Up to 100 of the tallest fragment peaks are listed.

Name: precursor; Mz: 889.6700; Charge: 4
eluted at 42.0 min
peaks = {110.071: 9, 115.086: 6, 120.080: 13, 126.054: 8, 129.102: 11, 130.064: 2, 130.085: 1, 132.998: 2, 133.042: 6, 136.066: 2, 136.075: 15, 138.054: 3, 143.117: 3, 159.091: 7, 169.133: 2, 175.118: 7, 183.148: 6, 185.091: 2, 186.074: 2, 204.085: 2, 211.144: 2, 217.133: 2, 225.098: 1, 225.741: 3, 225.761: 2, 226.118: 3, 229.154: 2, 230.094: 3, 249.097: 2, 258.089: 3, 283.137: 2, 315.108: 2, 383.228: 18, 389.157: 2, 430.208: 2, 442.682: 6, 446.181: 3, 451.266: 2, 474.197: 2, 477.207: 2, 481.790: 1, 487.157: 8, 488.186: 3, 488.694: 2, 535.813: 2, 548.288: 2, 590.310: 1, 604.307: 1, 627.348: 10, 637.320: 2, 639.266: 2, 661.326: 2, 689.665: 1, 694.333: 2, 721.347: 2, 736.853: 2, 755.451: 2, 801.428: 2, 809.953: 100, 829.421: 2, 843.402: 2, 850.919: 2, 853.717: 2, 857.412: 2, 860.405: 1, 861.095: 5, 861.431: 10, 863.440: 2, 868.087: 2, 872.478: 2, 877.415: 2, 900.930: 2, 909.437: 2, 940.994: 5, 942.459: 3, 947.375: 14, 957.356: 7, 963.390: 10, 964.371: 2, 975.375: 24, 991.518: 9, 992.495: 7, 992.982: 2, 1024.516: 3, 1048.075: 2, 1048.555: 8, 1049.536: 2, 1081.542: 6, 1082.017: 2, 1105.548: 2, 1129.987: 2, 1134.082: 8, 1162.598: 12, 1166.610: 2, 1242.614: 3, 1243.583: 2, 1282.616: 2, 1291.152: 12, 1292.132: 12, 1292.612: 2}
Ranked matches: {"EC[+57.0215]RPGGSC[+57.0215]APC[+57.0215]GGDLTFDPGPRDLVEPWVVVR": "90%"}
Modifications: carbamidomethylation on C2, carbamidomethylation on C8 and carbamidomethylation on C11 | Formula: C152H235N45O48S3 | Error: +0.4 ppm | Backbone bonds with an ion: 11 of 31 | Species: Homo sapiens | Precursor neutral mass: 3554.651 Da
Peak assignments:
| m/z | ion |
|---|---|
| 809.953 | y14^2 |
| 975.375 | b9 |
| 947.375 | a9 |
| 120.080 | imm(F) |
| 1291.152 | y23^2 |
| 1162.598 | y21^2 |
| 861.431 | y23^3 M+1 |
| 991.518 | y17^2 |
| 487.157 | int PC[+57.0215]GGD |
| 1134.082 | y20^2 |
| 175.118 | y1 |
| 159.091 | imm(W) |
| 957.356 | b9-H2O |
| 133.042 | imm(C(cam)) |
| 861.095 | y23^3 |
| 940.994 | y16^2 |
| 1242.614 | y22^2 |
| 230.094 | int PC[+57.0215]-CO |
| 488.186 | b9^2 |
| 258.089 | int PC[+57.0215] |
| 446.181 | b3 |
| 1048.075 | y18^2 |
| 801.428 | y14-NH3^2 |
| 315.108 | int PC[+57.0215]G |
| 1282.616 | y23-NH3^2 |
| 755.451 | y6 |
| 639.266 | b6-H2O |

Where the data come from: Taxonomy: Homo sapiens. Experimental condition: material: urine; clinical group: healthy; extract: protein fraction (ultrafiltration retentate, digested); fraction: fraction 7-9; method: LC-MS/MS, Q Exactive. Tandem mass spectra were obtained by HCD.